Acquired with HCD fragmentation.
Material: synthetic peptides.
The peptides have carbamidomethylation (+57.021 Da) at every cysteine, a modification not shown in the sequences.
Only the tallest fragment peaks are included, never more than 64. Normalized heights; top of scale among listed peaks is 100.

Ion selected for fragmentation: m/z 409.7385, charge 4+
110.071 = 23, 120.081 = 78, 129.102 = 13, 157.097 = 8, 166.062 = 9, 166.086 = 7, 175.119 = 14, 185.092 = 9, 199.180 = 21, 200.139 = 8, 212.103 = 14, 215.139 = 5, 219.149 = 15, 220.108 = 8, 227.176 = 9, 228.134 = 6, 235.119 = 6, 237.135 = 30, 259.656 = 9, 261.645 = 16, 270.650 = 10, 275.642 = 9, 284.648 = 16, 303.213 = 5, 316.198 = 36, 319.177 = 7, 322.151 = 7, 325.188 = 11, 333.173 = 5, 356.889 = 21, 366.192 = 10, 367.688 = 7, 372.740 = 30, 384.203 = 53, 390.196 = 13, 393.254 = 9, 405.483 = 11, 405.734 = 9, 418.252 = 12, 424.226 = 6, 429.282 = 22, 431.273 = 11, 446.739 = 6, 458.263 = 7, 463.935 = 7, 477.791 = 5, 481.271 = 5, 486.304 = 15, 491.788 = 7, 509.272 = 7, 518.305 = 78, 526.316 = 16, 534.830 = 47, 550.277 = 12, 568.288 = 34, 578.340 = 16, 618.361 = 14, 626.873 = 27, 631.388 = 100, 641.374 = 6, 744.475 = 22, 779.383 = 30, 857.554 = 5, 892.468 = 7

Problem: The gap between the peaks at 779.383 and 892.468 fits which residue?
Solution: For a gap of 113.085, the match is leucine or isoleucine (L/I), with residue mass 113.084.

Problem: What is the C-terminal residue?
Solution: It is arginine (R).

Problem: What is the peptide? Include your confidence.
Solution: FVHPSPNLILSQKR, probability 99%

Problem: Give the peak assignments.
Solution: 110.07: Imm-H | 120.08: Imm-F | 157.10: int(PS-CO) | 175.12: y1 | 185.09: int(PS) | 199.18: int(LI-CO) | 200.14: int(NL-CO) | 212.10: int(PN) | 219.15: a2 | 227.18: int(LI) | 228.13: int(NL) | 235.12: int(HP) | 237.14: int(VH) | 259.66: y4²⁺ | 275.64: b5-H2O²⁺ | 284.65: b5²⁺ | 303.21: y2 | 316.20: y5²⁺ | 322.15: int(HPS) | 325.19: int(PNL) | 333.17: b6²⁺ | 356.89: y9³⁺ | 366.19: b3-H2O | 372.74: y6²⁺ | 384.20: b3 | 390.20: b7²⁺ | 405.48: prec-NH3⁴⁺ | 405.73: prec-NH3⁴⁺ 13C | 418.25: y11³⁺ | 429.28: y7²⁺ | 431.27: y3 | 446.74: b8²⁺ | 463.94: y12³⁺ | 477.79: y8-NH3²⁺ | 486.30: y8²⁺ | 509.27: int(PSPNL) | 518.31: y4 | 526.32: y9-NH3²⁺ | 534.83: y9²⁺ | 550.28: b5-H2O | 568.29: b5 | 578.34: y10²⁺ | 618.36: y11-NH3²⁺ | 626.87: y11²⁺ | 631.39: y5 | 744.48: y6 | 779.38: b7 | 857.55: y7 | 892.47: b8